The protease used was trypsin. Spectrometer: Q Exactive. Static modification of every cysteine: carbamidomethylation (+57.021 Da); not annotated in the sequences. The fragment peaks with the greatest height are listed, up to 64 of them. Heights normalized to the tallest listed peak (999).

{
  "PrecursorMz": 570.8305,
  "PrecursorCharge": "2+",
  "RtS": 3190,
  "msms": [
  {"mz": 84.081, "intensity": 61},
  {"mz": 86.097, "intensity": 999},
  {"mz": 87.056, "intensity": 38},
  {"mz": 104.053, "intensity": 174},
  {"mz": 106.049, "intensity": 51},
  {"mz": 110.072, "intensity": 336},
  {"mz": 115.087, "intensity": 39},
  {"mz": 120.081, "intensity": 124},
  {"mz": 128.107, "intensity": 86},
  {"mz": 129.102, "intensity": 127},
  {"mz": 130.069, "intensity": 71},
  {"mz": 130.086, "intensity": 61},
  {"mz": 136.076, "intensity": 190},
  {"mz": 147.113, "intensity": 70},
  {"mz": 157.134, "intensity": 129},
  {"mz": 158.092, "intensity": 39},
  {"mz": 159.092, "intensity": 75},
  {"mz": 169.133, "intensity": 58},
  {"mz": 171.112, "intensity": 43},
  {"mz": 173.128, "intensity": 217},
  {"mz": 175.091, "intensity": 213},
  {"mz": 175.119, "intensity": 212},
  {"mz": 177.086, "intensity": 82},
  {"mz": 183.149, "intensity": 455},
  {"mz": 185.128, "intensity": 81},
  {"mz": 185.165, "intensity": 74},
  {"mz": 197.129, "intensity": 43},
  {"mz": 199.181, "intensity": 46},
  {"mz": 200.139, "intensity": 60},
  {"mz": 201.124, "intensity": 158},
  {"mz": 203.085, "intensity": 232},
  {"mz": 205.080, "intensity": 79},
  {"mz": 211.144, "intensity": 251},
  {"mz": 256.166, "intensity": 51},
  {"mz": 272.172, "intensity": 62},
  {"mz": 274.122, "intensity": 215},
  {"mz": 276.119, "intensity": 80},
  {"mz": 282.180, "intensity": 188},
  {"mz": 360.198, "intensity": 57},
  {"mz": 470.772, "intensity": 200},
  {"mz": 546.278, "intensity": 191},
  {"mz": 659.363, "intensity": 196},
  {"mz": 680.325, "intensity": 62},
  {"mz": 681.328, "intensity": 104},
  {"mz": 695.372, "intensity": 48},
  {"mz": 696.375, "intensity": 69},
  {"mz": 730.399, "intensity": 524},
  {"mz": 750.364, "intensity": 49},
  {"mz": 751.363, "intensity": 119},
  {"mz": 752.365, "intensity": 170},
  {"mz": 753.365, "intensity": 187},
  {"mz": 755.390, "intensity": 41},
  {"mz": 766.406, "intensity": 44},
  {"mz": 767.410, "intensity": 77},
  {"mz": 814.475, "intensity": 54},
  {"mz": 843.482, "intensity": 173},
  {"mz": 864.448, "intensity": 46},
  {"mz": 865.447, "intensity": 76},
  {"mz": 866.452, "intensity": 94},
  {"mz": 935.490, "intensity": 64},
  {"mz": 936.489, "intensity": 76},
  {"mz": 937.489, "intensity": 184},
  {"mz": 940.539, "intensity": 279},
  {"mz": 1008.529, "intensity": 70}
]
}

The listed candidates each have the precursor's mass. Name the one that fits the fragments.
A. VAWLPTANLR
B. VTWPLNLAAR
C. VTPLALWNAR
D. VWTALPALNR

VTPLALWNAR, candidate C. For the b and y ions, the match counts are 2 for A, 4 for B, 9 for C and 1 for D.

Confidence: 99%
Assignments: 175.119 [y1 +R], 360.198 [y3 +NA], 546.278 [y4 +W], 659.363 [y5 +L], 730.399 [y6 +A], 843.482 [y7 +L], 940.539 [y8 +P], 470.772 [y8++], 201.124 [b2 +VT], 158.092 [y1-NH3], 173.128 [a2], 282.180 [internal-PLA], 86.097 [immonium L/I], 87.056 [immonium N], 159.092 [immonium W]